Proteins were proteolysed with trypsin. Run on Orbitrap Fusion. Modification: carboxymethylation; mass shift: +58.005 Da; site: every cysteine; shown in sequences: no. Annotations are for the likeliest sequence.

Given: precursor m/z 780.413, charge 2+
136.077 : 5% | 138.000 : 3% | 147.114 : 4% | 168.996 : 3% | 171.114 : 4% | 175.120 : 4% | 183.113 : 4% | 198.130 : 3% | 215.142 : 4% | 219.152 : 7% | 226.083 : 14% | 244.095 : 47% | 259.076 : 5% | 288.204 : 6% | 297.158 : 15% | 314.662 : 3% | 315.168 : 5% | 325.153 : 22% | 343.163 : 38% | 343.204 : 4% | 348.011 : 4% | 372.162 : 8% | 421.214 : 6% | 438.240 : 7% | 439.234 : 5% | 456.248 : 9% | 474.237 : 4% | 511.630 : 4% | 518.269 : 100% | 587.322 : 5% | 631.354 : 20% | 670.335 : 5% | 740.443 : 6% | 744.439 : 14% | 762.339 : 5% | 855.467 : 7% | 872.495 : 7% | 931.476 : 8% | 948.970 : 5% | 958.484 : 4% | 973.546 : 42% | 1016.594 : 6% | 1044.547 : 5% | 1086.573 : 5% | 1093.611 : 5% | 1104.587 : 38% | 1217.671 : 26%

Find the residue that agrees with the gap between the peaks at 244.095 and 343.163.
Peak-to-peak difference 99.068; matches valine (V), residue mass 99.068.

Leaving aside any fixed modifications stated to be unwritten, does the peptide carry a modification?
None.

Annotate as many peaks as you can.
- y(1) +K, 147.114
- y(3) +CI, 421.214
- y(4) +P, 518.269
- y(5) +L, 631.354
- y(6) +I, 744.439
- y(7) +Q, 872.495
- y(8) +T, 973.546
- y(9) +M, 1104.587
- y(10) +I, 1217.671
- b(2) +EN, 244.095
- b(3) +V, 343.163
- b(4) +I, 456.248
- y(7)-NH3, 855.467
- y(9)-H2O, 1086.573
- b(2)-H2O, 226.083
- b(3)-H2O, 325.153
- b(4)-H2O, 438.240
- a(3), 315.168
- internal PC, 259.076
- internal LPC, 372.162

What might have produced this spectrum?
1. ENVIMTQILPCIK - firm, 99%

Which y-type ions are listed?
y1, y3, y4, y5, y6, y7, y8, y9 and y10.

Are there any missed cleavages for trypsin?
Zero missed sites.